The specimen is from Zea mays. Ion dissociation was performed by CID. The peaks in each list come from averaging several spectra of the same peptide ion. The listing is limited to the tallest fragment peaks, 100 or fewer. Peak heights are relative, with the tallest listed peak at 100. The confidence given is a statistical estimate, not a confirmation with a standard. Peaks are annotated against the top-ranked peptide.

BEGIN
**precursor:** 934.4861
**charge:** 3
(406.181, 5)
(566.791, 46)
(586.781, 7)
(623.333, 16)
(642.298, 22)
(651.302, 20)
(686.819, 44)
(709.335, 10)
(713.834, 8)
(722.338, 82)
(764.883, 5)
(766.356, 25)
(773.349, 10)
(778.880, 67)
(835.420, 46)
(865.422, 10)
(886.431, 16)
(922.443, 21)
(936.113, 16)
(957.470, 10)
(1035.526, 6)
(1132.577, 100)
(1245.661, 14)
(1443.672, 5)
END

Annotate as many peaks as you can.
406.181 [y(3) +AC[Carbamidomethyl]R], 709.335 [y(6) +GFV], 766.356 [y(7) +G], 865.422 [y(8) +V], 922.443 [y(9) +G], 1035.526 [y(10) +I], 1132.577 [y(11) +P], 566.791 [y(11)++], 1245.661 [y(12) +I], 623.333 [y(12)++], 773.349 [b(7)], 886.431 [b(8) +I], 957.470 [b(9) +A], 586.781 [b(12)++ +GGT], 651.302 [b(13)++ +E], 686.819 [b(14)++ +A], 1443.672 [b(15) +A], 722.338 [b(15)++], 778.880 [b(16)++ +I], 835.420 [b(17)++ +I]

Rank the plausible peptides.
#1 RGEADIMIAGGTEAAIIPIGVGGFVAC[Carbamidomethyl]R	near certain

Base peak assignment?
The ion observed at m/z 1132.577 is y(11). It represents the last 11 residues (PIGVGGFVACR), charge 1+.

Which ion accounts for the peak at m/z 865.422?
mz=865.422; ion=y(8); description=the last 8 residues (VGGFVACR), charge 1+

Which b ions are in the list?
b7, b8, b9, b12, b13, b14, b15, b16 and b17.

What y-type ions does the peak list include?
y3, y6, y7, y8, y9, y10, y11 and y12.